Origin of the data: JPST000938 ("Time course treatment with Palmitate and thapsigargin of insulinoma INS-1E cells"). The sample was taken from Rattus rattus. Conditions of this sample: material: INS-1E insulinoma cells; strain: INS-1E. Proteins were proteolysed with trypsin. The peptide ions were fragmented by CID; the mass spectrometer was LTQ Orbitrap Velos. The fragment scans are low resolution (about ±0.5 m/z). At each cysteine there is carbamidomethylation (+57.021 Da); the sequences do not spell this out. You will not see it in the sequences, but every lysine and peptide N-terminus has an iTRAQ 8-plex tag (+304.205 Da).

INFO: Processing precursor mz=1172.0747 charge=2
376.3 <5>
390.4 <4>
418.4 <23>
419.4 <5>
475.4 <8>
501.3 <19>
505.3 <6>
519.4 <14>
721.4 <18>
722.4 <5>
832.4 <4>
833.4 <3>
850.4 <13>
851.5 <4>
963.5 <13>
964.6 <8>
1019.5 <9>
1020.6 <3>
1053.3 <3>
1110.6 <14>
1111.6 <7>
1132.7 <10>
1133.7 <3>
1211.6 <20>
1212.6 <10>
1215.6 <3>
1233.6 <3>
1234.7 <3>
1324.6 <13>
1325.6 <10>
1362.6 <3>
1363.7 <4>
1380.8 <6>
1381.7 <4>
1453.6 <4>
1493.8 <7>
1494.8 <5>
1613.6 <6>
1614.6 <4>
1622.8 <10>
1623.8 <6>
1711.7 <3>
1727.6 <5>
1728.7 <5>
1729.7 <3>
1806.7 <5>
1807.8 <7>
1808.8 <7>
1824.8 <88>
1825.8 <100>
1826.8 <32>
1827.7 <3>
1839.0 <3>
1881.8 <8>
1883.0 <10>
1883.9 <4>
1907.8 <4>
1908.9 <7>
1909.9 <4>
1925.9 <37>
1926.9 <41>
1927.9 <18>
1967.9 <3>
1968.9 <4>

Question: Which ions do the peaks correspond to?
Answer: 376.3: y4, 505.3: y5, 721.4: y7, 850.4: y8, 963.5: y9, 1110.6: y10, 1211.6: y11, 1324.6: y12, 1453.6: y13, 1613.6: y14, 1824.8: y16, 1925.9: y17, 418.4: b1, 519.4: b2, 1019.5: b6, 1132.7: b7, 1233.6: b8, 1380.8: b9, 1493.8: b10, 1622.8: b11, 1839.0: b13, 1967.9: b14, 832.4: y8-H2O, 1807.8: y16-NH3, 1907.8: y17-H2O, 1908.9: y17-NH3, 501.3: b2-H2O, 1215.6: b8-H2O, 1362.6: b9-H2O, 1363.7: b9-NH3, 390.4: a1, 419.4: b1 13C, 722.4: y7 13C, 851.5: y8 13C, 964.6: y9 13C, 1020.6: b6 13C, 1111.6: y10 13C, 1133.7: b7 13C, 1212.6: y11 13C, 1234.7: b8 13C, 1325.6: y12 13C, 1381.7: b9 13C, 1494.8: b10 13C, 1614.6: y14 13C, 1623.8: b11 13C, 1808.8: y16-NH3 13C, 1825.8: y16 13C, 1909.9: y17-NH3 13C, 1926.9: y17 13C, 1968.9: b14 13C

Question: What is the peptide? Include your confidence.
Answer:
1. LTPNCEITFIESEEGSGR	almost certain